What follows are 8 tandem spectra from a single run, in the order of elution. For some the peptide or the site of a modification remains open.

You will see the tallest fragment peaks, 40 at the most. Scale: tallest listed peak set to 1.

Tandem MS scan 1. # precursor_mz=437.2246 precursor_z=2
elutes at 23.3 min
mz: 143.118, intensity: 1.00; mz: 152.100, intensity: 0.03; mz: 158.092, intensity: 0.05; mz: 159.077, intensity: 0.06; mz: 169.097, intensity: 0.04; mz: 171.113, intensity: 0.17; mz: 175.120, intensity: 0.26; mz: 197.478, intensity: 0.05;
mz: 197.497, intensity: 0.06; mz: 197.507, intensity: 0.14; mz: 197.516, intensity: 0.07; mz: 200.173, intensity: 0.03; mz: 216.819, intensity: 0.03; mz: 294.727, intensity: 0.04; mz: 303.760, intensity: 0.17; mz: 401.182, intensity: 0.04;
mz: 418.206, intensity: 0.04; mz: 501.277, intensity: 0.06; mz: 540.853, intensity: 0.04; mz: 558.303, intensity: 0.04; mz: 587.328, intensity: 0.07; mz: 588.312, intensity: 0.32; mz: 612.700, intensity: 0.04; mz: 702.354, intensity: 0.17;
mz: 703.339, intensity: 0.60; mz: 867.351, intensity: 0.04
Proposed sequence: AVDGLNQ[Deamidated]R (prob. 75%); AVDGLN[Deamidated]QR (prob. 20%)
Marked peaks, assuming the first: a_2 at 143.118, y_1-NH3 at 158.092, b_2 at 171.113, y_1 at 175.120, y_3-NH3 at 401.182, y_3 at 418.206, y_5 at 588.312, y_6 at 703.339

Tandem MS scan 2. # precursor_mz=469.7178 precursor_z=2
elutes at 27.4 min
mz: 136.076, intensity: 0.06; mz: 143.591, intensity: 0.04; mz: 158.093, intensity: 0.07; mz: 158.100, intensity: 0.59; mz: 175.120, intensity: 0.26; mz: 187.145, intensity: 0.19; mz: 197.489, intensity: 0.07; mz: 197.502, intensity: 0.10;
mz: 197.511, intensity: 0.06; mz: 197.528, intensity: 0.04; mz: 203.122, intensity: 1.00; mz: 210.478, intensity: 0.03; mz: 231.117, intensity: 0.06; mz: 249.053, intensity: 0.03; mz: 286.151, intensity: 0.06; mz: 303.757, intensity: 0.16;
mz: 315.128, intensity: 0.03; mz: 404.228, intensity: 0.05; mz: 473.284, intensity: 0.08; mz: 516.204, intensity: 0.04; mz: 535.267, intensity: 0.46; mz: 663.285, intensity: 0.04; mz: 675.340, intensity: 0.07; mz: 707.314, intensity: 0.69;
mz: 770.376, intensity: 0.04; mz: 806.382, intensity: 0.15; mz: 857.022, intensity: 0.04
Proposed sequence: MVGDMTGAR at M+1 (prob. 99%)
Mods: none
Calculated mass: 936.4157 Da
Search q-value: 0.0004
Marked peaks: y_1-NH3 at 158.093, y_1 at 175.120, a_2 at 203.122, b_2 at 231.117, y_3-NH3 at 286.151, y_4 at 404.228, b_5-H2O at 516.204, y_5 at 535.267, y_7 at 707.314, y_8 at 806.382

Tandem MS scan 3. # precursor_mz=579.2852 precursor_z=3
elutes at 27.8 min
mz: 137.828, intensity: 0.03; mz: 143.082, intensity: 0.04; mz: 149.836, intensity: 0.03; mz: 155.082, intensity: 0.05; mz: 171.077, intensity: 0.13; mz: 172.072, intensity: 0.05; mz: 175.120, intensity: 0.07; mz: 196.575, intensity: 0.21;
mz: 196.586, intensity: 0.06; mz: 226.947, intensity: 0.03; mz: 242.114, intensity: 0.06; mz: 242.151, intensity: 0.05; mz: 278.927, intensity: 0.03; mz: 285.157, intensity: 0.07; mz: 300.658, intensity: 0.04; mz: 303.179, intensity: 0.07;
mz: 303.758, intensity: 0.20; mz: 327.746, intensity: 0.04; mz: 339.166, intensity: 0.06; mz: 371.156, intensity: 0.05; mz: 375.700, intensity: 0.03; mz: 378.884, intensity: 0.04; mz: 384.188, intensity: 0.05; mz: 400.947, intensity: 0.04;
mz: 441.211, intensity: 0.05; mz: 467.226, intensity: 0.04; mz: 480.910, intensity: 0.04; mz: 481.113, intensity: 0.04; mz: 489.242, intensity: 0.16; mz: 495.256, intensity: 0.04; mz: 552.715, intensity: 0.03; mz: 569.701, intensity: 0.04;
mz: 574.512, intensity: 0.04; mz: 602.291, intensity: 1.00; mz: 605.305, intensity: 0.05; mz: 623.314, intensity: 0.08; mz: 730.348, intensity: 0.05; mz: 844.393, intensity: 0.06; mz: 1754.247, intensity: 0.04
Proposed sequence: GPP[Oxidation]GAVGAP[Oxidation]GVNGAP[Oxidation]GEAGR (prob. 35%); GP[Oxidation]PGAVGAP[Oxidation]GVNGAP[Oxidation]GEAGR (prob. 5%)
Marked peaks, assuming the first: int P[Oxidation]G-CO at 143.082, b_2 at 155.082, int P[Oxidation]G at 171.077, int NG at 172.072, y_1 at 175.120, int P[Oxidation]GA at 242.114, int GAVG at 285.157, y_3 at 303.179, int PP[Oxidation]GA at 339.166, int AP[Oxidation]GE at 371.156, int P[Oxidation]GVN at 384.188, int P[Oxidation]GVNG at 441.211, y_5 at 489.242, b_6 at 495.256, y_6 at 602.291, b_8-H2O at 605.305, b_8 at 623.314, y_8 at 730.348, y_9 at 844.393

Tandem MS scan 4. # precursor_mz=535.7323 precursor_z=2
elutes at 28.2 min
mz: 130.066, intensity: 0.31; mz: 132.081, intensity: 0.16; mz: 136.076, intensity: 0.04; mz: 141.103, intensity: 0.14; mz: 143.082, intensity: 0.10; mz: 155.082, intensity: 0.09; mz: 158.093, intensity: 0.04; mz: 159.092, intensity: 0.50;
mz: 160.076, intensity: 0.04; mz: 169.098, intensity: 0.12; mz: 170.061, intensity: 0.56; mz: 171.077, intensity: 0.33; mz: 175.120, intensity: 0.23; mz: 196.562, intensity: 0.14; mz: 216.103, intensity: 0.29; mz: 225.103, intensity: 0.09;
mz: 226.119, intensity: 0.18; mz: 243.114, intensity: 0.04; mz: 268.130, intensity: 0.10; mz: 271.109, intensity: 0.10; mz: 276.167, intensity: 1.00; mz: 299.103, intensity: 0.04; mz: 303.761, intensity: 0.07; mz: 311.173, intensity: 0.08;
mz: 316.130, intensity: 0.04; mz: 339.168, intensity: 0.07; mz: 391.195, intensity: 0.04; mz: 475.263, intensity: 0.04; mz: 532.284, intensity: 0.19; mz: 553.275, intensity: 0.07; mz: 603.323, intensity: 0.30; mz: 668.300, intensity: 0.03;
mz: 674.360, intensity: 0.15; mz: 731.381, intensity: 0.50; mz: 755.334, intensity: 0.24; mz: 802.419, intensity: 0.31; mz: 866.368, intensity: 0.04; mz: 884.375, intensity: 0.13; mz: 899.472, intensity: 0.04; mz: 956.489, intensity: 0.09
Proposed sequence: WESNYN[Deamidated]TR (prob. 75%); WESN[Deamidated]YNTR (prob. 20%)
Organism: Equus caballus
Marked peaks, assuming the first: imm(Y) at 136.076, y_1-NH3 at 158.093, imm(W) at 159.092, y_1 at 175.120, y_2 at 276.167, b_2 at 316.130, y_3 at 391.195, y_5 at 668.300, y_6 at 755.334, y_7-H2O at 866.368, y_7 at 884.375

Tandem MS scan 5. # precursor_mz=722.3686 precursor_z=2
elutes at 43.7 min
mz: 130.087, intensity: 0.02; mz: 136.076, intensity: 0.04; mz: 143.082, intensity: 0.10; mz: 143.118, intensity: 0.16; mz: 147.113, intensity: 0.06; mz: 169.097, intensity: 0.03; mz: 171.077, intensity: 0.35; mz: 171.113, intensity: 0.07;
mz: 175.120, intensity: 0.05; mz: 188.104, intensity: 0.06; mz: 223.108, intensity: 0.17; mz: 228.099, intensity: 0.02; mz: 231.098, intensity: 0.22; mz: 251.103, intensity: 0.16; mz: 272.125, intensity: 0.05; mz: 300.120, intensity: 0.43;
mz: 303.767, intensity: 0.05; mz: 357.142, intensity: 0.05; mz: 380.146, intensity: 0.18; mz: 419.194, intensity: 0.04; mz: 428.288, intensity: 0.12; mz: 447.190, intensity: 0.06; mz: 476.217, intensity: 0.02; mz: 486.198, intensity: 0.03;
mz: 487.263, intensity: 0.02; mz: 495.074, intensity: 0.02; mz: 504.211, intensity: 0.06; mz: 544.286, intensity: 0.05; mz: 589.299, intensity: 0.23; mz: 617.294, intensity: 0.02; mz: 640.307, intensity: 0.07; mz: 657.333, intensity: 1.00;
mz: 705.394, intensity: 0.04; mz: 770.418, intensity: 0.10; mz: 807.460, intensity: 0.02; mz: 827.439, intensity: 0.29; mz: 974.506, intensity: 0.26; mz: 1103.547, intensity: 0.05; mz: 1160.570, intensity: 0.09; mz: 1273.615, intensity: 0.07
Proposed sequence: GLP[Oxidation]GEFGLP[Oxidation]GP[Oxidation]AGAR (prob. 75%)
Marked peaks: int P[Oxidation]G-CO at 143.082, a_2 at 143.118, int P[Oxidation]G at 171.077, b_2 at 171.113, y_1 at 175.120, int P[Oxidation]GE at 300.120, int P[Oxidation]GEF at 447.190, y_5 at 487.263, int P[Oxidation]GEFG at 504.211, y_6 at 544.286, a_6 at 589.299, b_6 at 617.294, y_7-NH3 at 640.307, y_7 at 657.333, y_8 at 770.418, y_9 at 827.439, y_10 at 974.506, y_11 at 1103.547, y_12 at 1160.570, y_13 at 1273.615

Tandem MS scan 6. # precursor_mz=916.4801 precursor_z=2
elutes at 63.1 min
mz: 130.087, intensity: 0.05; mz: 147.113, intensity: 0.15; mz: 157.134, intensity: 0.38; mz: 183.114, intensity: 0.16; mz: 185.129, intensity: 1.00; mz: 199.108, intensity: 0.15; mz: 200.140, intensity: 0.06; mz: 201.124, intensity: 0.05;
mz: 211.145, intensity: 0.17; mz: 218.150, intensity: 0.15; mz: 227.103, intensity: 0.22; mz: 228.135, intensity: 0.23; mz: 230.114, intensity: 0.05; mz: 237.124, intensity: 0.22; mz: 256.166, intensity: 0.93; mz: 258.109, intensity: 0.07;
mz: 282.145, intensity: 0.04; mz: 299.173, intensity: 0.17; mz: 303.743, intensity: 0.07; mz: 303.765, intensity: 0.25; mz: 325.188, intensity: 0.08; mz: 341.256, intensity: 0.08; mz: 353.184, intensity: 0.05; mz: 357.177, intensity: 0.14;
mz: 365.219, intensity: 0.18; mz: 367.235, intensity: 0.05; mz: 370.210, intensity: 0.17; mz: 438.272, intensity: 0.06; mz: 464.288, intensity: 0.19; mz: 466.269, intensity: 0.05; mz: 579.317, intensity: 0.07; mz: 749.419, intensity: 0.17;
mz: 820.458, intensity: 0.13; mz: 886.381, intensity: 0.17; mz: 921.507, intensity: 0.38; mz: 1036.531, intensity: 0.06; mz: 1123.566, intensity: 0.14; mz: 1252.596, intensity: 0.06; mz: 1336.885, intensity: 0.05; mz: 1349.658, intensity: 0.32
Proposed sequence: LAALNPESN[Deamidated]TAGLDVFAK (prob. 98%)
Mods: deamidation on N9
Calculated mass: 1830.9363 Da
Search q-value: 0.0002
Organism: Equus caballus
Marked peaks: y_1-NH3 at 130.087, y_1 at 147.113, a_2 at 157.134, b_2 at 185.129, int PE-CO at 199.108, y_2-H2O at 200.140, y_2-NH3 at 201.124, y_2 at 218.150, int PE at 227.103, int LN at 228.135, int TAG at 230.114, b_3 at 256.166, int ALN at 299.173, int LNP at 325.188, int AGLD at 357.177, y_3 at 365.219, int AALN at 370.210, y_4 at 464.288, b_5-NH3 at 466.269, y_5 at 579.317, y_7 at 749.419, y_8 at 820.458, y_9 at 921.507, y_10 at 1036.531, y_11 at 1123.566, y_13 at 1349.658

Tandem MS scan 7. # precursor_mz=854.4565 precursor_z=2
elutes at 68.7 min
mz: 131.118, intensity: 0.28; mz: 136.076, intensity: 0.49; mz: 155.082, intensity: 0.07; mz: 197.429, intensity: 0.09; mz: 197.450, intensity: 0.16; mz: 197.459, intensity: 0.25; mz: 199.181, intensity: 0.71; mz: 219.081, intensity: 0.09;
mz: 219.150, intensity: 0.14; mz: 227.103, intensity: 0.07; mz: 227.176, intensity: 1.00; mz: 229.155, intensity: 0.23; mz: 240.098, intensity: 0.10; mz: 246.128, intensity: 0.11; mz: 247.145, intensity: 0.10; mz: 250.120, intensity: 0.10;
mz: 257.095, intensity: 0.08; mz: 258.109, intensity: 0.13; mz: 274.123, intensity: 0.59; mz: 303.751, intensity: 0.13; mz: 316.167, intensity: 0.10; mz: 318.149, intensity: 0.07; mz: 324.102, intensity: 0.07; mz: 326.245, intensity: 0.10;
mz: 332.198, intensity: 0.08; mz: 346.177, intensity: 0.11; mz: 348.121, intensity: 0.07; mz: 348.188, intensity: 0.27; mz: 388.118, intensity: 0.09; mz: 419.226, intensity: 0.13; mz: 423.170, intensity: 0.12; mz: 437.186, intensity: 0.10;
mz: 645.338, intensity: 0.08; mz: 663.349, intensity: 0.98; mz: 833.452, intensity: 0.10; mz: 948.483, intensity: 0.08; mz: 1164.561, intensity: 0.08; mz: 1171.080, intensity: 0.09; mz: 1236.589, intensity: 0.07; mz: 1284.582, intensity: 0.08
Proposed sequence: LLVFATDN[Deamidated]GLPFAGSGK (prob. 80%)
Marked peaks: a_2 at 199.181, int VF-CO at 219.150, b_2 at 227.176, int VF at 247.145, int PFA at 316.167, b_3 at 326.245, y_4 at 348.188, y_5 at 419.226, y_7-H2O at 645.338, y_7 at 663.349, y_9 at 833.452, y_10 at 948.483, y_12 at 1164.561

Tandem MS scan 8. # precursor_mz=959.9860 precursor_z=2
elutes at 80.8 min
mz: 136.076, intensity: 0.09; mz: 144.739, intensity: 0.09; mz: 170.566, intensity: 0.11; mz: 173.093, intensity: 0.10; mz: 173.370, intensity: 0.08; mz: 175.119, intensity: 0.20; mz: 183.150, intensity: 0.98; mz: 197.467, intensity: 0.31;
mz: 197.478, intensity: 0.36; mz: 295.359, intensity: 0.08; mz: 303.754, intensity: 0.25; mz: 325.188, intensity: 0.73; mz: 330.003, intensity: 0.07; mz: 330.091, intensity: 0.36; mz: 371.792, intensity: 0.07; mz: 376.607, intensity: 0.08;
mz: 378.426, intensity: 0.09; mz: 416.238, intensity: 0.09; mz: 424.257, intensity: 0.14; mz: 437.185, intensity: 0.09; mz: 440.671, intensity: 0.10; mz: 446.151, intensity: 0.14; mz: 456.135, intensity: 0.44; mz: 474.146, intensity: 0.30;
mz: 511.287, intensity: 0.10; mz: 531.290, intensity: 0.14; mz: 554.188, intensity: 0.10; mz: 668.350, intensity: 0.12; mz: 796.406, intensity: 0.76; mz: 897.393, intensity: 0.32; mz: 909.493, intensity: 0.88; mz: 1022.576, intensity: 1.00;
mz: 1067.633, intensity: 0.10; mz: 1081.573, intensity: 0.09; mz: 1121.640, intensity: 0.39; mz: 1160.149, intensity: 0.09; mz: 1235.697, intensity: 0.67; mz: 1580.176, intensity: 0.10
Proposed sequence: C[Pyro-carbamidomethyl]WGSPINVILGAHNIER (prob. 75%)
Marked peaks: y_1 at 175.119, int PIN at 325.188, b_2 at 330.091, int PINV at 424.257, a_4 at 446.151, b_4-H2O at 456.135, b_4 at 474.146, y_4 at 531.290, y_5 at 668.350, y_7 at 796.406, b_8 at 897.393, y_8 at 909.493, y_9 at 1022.576, y_10 at 1121.640, y_11 at 1235.697

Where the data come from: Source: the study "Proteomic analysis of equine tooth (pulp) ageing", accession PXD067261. The biological source of the sample is Equus caballus. Recorded for this sample: material: dental pulp of cheek tooth; extract: guanidine hydrochloride extract. The proteins underwent trypsin digestion. Instrument for these spectra: Q Exactive HF.